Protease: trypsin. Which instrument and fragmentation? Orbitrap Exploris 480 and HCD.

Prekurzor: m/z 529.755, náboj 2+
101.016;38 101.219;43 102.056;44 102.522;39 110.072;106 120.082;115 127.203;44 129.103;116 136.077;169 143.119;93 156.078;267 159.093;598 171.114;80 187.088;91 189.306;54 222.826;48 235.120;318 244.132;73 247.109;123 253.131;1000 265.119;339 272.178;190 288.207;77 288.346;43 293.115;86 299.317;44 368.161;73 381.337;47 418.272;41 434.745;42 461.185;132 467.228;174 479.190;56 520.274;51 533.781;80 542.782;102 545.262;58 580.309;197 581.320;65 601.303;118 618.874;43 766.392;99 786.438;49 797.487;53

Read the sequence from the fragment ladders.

Precursor m/z = 529.755, charge = 2+, neutral mass = 1057.495 Da.

y series from the C-terminal end, starting value H2O + H+ (19.018):
y1 156.078: +137.060 = H
y2 253.131: +97.053 = P
y3 368.161: +115.030 = D
y4 467.228: +99.067 = V
y5 580.309: +113.081 = L/I
y6 766.392: +186.083 = W
The whole peptide (MH+) lies 292.11 above the last y ion, matching a gap (could be E + Y, in either order)

Result: [gap 292.11]WLVDPH, incomplete where a mass is shown. Mass does not tell L from I, so L stands for either.

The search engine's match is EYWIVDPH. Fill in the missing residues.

- EY: calculated 292.106, observed 292.11
Whole peptide: calculated 1057.487 Da, measured 1057.495.

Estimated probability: 99%
Labelled peaks:
m/z 156.078: y1
m/z 253.131: y2
m/z 368.161: y3
m/z 467.228: y4
m/z 580.309: y5
m/z 766.392: y6
m/z 293.115: b2
m/z 235.120: y2-H2O
m/z 461.185: b3-H2O
m/z 102.056: a1
m/z 265.119: a2
m/z 110.072: imm. H
m/z 136.077: imm. Y
m/z 159.093: imm. W